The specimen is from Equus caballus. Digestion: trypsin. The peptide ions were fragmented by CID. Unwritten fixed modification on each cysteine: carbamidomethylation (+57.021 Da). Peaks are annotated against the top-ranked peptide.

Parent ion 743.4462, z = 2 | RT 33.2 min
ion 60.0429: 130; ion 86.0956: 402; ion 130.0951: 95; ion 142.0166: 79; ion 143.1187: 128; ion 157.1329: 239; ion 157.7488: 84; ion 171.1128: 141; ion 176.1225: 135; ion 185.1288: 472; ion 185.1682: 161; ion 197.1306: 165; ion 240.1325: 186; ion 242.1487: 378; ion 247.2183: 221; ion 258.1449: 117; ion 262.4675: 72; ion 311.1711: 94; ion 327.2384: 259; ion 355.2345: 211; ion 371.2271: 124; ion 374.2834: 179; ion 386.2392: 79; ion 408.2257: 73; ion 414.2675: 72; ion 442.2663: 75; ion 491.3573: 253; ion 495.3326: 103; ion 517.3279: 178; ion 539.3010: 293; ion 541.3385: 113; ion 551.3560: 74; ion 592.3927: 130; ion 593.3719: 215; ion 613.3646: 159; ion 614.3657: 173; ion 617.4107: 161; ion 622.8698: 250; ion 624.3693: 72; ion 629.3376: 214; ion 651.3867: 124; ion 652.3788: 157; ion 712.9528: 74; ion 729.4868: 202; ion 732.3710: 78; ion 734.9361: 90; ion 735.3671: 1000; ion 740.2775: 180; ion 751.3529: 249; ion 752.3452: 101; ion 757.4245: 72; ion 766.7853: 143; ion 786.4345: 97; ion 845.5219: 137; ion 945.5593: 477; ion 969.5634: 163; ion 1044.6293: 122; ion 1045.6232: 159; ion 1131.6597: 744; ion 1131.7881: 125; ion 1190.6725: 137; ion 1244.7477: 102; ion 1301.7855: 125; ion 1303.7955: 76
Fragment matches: 517.3279 y5, 729.4868 y7 +LV, 945.5593 y9 +TD, 1044.6293 y10 +V, 1131.6597 y11 +S, 1244.7477 y12 +L, 622.8698 y12(2+), 651.3867 y13(2+) +G, 185.1288 b2 +AI, 242.1487 b3 +G, 355.2345 b4 +L, 442.2663 b5 +S, 541.3385 b6 +V, 969.5634 b10, 614.3657 y12-17(2+), 624.3693 b7-18, 157.1329 a2, 327.2384 a4, 734.9361 prec-17(2+), 143.1187 int. IG-28, 171.1128 int. IG, 240.1325 int. GLS-18, 258.1449 int. GLS, 371.2271 int. IGLS, 86.0956 immonium L/I
Sequences that fit:
  AIGLSVTDLVGSILK (high)
Calculated mass: 1484.8814 Da | Precursor mass error: -2.4 ppm | Explained intensity: 47%